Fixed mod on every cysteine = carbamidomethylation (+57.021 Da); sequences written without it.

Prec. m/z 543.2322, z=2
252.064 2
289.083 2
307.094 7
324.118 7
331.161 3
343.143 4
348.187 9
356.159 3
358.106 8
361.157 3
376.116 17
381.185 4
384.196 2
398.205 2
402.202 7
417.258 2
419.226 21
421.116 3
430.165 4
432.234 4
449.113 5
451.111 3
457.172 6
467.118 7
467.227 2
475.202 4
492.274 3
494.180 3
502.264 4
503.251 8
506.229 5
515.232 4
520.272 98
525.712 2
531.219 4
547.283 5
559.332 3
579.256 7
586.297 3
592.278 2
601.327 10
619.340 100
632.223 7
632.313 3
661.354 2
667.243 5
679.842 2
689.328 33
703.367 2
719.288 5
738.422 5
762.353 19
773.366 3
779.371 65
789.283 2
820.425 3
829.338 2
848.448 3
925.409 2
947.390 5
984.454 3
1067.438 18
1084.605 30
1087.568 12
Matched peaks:
348.187  y3 +NSK
419.226  y4 +A
520.272  y5 +T
619.340  y6 +V
779.371  y7 +C
307.094  b2 +[Formyl]-DY
467.118  b3 +C
667.243  b5 +VT
331.161  y3-NH3
402.202  y4-NH3
502.264  y5-H2O
503.251  y5-NH3
601.327  y6-H2O
762.353  y7-NH3
381.185  y7-H2O++
925.409  y8-NH3
289.083  b2-H2O
449.113  b3-H2O
Candidate sequences:
1. [Formyl]-DYCVTANSK (confidence 85%)
Mods: formylation on the N-terminus
Chemical formula: C44H68N12O18S
Protein match: L-lactate dehydrogenase A chain (Ldha, P06151)
Measured neutral mass: 1084.450 Da

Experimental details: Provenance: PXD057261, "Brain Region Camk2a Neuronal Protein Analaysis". The origin of the sample is Mus musculus. The sample: extract: BONCAT-labelled protein enrichment (DBCO beads). Protease: trypsin. Note that the instrument was timsTOF Pro.